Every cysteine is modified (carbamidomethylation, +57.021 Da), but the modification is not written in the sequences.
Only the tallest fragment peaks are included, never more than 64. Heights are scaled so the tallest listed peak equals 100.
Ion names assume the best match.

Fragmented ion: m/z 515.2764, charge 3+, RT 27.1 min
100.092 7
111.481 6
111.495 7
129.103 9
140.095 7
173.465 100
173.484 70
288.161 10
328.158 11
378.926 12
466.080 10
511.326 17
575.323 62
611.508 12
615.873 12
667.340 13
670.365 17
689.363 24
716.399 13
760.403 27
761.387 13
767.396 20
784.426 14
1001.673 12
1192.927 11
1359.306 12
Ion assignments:
| m/z | ion |
|---|---|
| 129.103 | y1-H2O |
| 288.161 | y5^2+ |
| 511.326 | y5-CH4SO |
| 575.323 | y5 |
| 667.340 | b6-H2O |
| 689.363 | y6 |
| 760.403 | y7 |
| 767.396 | b7-NH3 |
| 784.426 | b7 |
Proposed peptide: QKELEGVANPIM[Oxidation]AK, probability 0.60; anything else, probability 0.40

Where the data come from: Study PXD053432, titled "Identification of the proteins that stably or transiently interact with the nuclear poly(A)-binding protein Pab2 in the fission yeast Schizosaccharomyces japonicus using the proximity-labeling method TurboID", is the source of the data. The biological source of the sample is Schizosaccharomyces japonicus. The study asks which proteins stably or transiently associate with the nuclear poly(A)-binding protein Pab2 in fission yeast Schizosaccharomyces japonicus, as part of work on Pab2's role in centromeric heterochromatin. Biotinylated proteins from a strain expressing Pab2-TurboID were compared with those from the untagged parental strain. Sample conditions: material: vegetative cells; genotype: Pab2-TurboID fusion; treatment: bait: Pab2-TurboID proximity labeling; extract: streptavidin enrichment of biotinylated proteins. Protease: trypsin. The instrument in this experiment was Orbitrap Fusion; ions were fragmented by HCD.